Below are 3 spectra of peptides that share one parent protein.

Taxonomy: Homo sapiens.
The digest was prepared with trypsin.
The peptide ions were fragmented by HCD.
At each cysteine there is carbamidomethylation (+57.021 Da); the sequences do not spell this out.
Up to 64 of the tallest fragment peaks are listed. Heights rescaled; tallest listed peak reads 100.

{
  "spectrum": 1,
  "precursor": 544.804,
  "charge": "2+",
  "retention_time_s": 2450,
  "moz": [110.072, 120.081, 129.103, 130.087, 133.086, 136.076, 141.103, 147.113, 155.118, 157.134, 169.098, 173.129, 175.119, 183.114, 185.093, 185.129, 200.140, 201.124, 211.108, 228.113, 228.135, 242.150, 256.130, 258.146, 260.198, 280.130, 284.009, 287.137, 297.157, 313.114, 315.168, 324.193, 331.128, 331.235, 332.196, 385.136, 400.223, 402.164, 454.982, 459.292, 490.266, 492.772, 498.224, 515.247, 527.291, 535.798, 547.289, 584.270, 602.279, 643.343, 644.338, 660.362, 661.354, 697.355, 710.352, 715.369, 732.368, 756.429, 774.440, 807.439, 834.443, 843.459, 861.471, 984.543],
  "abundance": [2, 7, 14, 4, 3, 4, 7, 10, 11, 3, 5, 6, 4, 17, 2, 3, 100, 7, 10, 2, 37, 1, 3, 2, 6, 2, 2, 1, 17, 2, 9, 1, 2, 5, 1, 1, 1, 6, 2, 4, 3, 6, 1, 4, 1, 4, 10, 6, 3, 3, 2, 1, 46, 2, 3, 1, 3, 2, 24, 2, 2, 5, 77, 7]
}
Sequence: NLSLN[Deamidated]SQALK (prob. 90%); or NLSLNSQ[Deamidated]ALK (prob. 5%)
Too few site-determining ions to place the modification firmly.
Fragment ions under the best match: {"y1-H2O": 129.103, "y1-NH3": 130.087, "y1": 147.113, "int(AL-CO)": 157.134, "int(LS-CO)": 173.129, "int(LS-H2O)": 183.114, "int(AL)": 185.129, "a2": 200.140, "int(LS)": 201.124, "b2-NH3": 211.108, "b2": 228.135, "y2": 260.198, "int(SQA)": 287.137, "b3-H2O": 297.157, "int(N[Deamidated]SQ-H2O)": 313.114, "b3": 315.168, "int(N[Deamidated]SQ)": 331.128, "y3": 331.235, "int(SQAL)": 400.223, "int(N[Deamidated]SQA)": 402.164, "y4": 459.292, "precursor-H2O^2": 535.798, "y6-H2O": 643.343, "y6": 661.354, "y7-H2O": 756.429, "y7": 774.440, "y8-H2O": 843.459, "y8": 861.471}

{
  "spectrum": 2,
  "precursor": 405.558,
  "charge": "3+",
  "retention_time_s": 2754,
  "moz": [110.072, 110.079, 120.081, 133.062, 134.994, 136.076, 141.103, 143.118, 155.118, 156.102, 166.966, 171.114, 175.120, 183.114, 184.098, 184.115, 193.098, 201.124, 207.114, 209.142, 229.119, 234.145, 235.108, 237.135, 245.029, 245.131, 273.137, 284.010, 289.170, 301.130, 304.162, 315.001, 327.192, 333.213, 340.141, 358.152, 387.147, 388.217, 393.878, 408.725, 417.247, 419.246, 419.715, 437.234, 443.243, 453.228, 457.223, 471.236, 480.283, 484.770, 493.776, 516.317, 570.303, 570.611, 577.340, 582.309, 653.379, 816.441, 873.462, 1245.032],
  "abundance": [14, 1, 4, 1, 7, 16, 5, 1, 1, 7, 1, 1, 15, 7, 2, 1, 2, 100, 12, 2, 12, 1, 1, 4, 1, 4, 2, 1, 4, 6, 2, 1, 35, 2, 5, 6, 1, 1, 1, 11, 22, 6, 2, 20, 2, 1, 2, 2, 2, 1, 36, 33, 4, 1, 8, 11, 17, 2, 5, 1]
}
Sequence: DILGYHVIQ[Deamidated]R (prob. 99%)
Fragment ions: {"imm(H)": 110.072, "imm(Y)": 136.076, "int(LG-CO)": 143.118, "int(LG)": 171.114, "y1": 175.120, "a2": 201.124, "int(HV-CO)": 209.142, "b2": 229.119, "int(HV)": 237.135, "int(YH-CO)": 273.137, "int(YH)": 301.130, "y2": 304.162, "y5^2": 327.192, "int(GYH)": 358.152, "y6^2": 408.725, "y3": 417.247, "y7^2": 437.234, "int(GYHV)": 457.223, "int(LGYH)": 471.236, "y8^2": 493.776, "y4": 516.317, "y5": 653.379, "y6": 816.441, "y7": 873.462}

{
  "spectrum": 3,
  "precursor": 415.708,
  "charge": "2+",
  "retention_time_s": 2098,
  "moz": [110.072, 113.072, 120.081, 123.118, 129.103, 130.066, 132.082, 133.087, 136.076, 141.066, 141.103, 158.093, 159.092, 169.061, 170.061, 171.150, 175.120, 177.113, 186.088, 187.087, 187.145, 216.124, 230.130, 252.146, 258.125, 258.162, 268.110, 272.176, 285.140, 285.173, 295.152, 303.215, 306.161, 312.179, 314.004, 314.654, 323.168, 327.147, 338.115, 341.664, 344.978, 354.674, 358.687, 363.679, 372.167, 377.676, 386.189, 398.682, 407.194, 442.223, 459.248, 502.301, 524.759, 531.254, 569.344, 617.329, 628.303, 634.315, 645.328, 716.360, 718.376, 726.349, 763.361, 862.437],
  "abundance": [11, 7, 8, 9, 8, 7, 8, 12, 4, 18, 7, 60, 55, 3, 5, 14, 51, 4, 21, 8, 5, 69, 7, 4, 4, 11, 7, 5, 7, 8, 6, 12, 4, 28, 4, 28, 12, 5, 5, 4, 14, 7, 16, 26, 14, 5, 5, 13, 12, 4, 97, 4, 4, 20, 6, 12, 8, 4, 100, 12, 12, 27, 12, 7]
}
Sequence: NAWFHR (prob. 98%)
Fragment ions: {"imm(H)": 110.072, "imm(F)": 120.081, "a2": 158.093, "imm(W)": 159.092, "b2-NH3": 169.061, "y1": 175.120, "b2": 186.088, "int(AW-CO)": 230.130, "int(AW)": 258.125, "y2-NH3": 295.152, "y2": 312.179, "y4-NH3^2": 314.654, "y4^2": 323.168, "y5^2": 358.687, "b3": 372.167, "precursor-NH3^2": 407.194, "y3-NH3": 442.223, "y3": 459.248, "y4-NH3": 628.303, "y4": 645.328, "y5": 716.360}

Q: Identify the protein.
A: G2/M phase-specific E3 ubiquitin-protein ligase (G2E3, Q7L622).

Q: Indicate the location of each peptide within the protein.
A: NAWFHR (167-172), NLSLNSQALK (433-442), DILGYHVIQR (542-551).

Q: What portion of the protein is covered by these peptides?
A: 4% of the protein: 26 of 706 residues.